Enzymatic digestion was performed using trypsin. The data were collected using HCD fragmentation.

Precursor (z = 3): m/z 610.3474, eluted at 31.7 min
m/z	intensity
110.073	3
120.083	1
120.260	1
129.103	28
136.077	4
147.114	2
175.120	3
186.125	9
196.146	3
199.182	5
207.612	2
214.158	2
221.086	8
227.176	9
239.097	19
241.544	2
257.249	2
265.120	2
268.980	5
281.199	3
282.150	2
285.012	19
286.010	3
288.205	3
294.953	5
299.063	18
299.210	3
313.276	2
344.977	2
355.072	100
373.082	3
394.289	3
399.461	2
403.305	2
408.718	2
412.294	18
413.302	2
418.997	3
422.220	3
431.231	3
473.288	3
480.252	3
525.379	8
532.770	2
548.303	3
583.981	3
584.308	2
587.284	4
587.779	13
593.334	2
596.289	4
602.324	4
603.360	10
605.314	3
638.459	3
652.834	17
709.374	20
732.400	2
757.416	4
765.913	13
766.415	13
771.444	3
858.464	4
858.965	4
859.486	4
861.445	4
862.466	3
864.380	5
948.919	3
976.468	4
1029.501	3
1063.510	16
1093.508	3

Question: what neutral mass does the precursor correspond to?
1828.020 Da, the result of (m/z minus 1.00728) times 3.

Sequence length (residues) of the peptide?
Number of residues: 16.

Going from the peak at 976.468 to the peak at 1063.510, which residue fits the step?
They sit 87.042 apart, and that matches serine (S) (residue mass 87.032).

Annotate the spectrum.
{"129.103": "y1-18", "147.114": "y1", "281.199": "b3-18", "299.210": "b3", "394.289": "b4-18", "412.294": "b4", "422.220": "y7-18^2+", "431.231": "y7^2+", "525.379": "b5", "587.284": "y10-18^2+", "587.779": "y10-17^2+", "596.289": "y10^2+", "603.360": "y5", "605.314": "b11-17^2+", "638.459": "b6", "652.834": "y11^2+", "709.374": "y12^2+", "732.400": "y6", "765.913": "y13^2+", "766.415": "y13^2+ isotope", "858.464": "y15^2+", "858.965": "y15^2+ isotope", "861.445": "y7", "976.468": "y8", "1063.510": "y9"}

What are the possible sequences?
{"IGKILIQSDEETQRAK": "99%"}

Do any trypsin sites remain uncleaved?
2 missed: after K3 and R14.